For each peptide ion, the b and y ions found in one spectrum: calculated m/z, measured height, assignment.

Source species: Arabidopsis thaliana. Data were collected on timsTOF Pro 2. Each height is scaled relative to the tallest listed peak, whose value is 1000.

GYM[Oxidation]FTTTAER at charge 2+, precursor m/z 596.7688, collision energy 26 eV
* 368.127 -> 497 b3;
* 476.246 -> 863 y4;
* 577.294 -> 784 y5;
* 678.342 -> 1000 y6;
* 825.410 -> 778 y7;
* 972.445 -> 333 y8

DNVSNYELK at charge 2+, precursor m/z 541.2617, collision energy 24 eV
* 389.239 -> 521 y3;
* 552.303 -> 643 y4;
* 666.346 -> 690 y5;
* 693.284 -> 1000 b6;
* 753.378 -> 591 y6;
* 852.446 -> 491 y7

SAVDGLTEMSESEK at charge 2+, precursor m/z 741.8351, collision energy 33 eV
* 363.187 -> 775 y3;
* 430.193 -> 1000 b5;
* 579.262 -> 500 y5;
* 710.303 -> 763 y6;
* 839.345 -> 575 y7;
* 940.393 -> 862 y8;
* 1110.498 -> 825 y10;
* 1225.525 -> 825 y11

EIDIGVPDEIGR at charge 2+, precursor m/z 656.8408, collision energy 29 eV
* 358.161 -> 502 b3;
* 474.267 -> 299 y4;
* 528.266 -> 256 b5;
* 589.294 -> 302 y5;
* 627.335 -> 171 b6;
* 686.347 -> 690 y6;
* 785.415 -> 68 y7;
* 842.437 -> 1000 y8;
* 955.521 -> 174 y9;
* 1070.548 -> 224 y10;
* 1138.563 -> 317 b11

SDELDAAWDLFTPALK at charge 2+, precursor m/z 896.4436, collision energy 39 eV
* 332.109 -> 414 b3;
* 428.287 -> 521 y4;
* 529.334 -> 633 y5;
* 560.220 -> 461 b5;
* 631.257 -> 876 b6;
* 676.403 -> 479 y6;
* 702.294 -> 414 b7;
* 789.487 -> 687 y7;
* 904.514 -> 574 y8;
* 1090.593 -> 1000 y9;
* 1161.630 -> 994 y10;
* 1232.667 -> 414 y11;
* 1347.694 -> 432 y12;
* 1364.600 -> 456 b12

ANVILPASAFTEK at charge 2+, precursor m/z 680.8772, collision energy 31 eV
* 285.156 -> 665 b3;
* 398.240 -> 595 b4;
* 511.324 -> 462 b5;
* 524.271 -> 439 y4;
* 682.341 -> 734 y6;
* 766.446 -> 335 b8;
* 850.430 -> 1000 y8;
* 963.515 -> 52 y9;
* 1076.599 -> 526 y10

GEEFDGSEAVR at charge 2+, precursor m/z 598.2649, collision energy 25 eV
* 274.187 -> 686 y2;
* 316.114 -> 457 b3;
* 463.182 -> 64 b4;
* 561.299 -> 771 y5;
* 578.209 -> 721 b5;
* 618.321 -> 800 y6;
* 733.348 -> 1000 y7;
* 880.416 -> 764 y8;
* 922.342 -> 393 b9;
* 1009.458 -> 628 y9

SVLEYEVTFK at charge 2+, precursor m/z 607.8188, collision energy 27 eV
* 300.192 -> 863 b3;
* 395.229 -> 541 y3;
* 429.234 -> 298 b4;
* 494.297 -> 807 y4;
* 623.340 -> 1000 y5;
* 786.403 -> 976 y6;
* 915.446 -> 532 y7;
* 1028.530 -> 984 y8

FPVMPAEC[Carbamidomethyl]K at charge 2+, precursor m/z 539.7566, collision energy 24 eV
* 307.143 -> 588 y2;
* 475.237 -> 1000 b4;
* 604.276 -> 219 y5;
* 735.316 -> 746 y6;
* 772.370 -> 754 b7;
* 834.385 -> 518 y7

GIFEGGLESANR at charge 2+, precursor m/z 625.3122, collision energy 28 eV
* 447.224 -> 240 b4;
* 447.231 -> 199 y4;
* 504.245 -> 130 b5;
* 576.274 -> 747 y5;
* 689.358 -> 202 y6;
* 746.379 -> 568 y7;
* 803.393 -> 654 b8;
* 803.401 -> 1000 y8;
* 932.443 -> 445 y9;
* 1079.512 -> 219 y10

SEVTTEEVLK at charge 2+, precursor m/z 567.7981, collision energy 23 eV
* 316.150 -> 833 b3;
* 488.308 -> 484 y4;
* 617.350 -> 175 y5;
* 718.398 -> 849 y6;
* 819.446 -> 651 y7;
* 918.514 -> 349 y8;
* 988.483 -> 1000 b9

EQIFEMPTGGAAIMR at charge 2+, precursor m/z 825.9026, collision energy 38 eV
* 258.108 -> 862 b2;
* 371.193 -> 783 b3;
* 419.243 -> 697 y3;
* 518.261 -> 960 b4;
* 647.304 -> 671 b5;
* 675.361 -> 579 y7;
* 776.408 -> 263 y8;
* 778.344 -> 467 b6;
* 873.461 -> 1000 y9;
* 1004.502 -> 467 y10;
* 1033.466 -> 599 b9;
* 1133.544 -> 250 y11;
* 1280.613 -> 276 y12

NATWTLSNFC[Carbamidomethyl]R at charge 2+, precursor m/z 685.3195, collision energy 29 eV
* 473.214 -> 74 b4;
* 574.262 -> 628 b5;
* 683.293 -> 306 y5;
* 796.377 -> 802 y6;
* 897.425 -> 1000 y7;
* 1035.489 -> 339 b9;
* 1083.504 -> 223 y8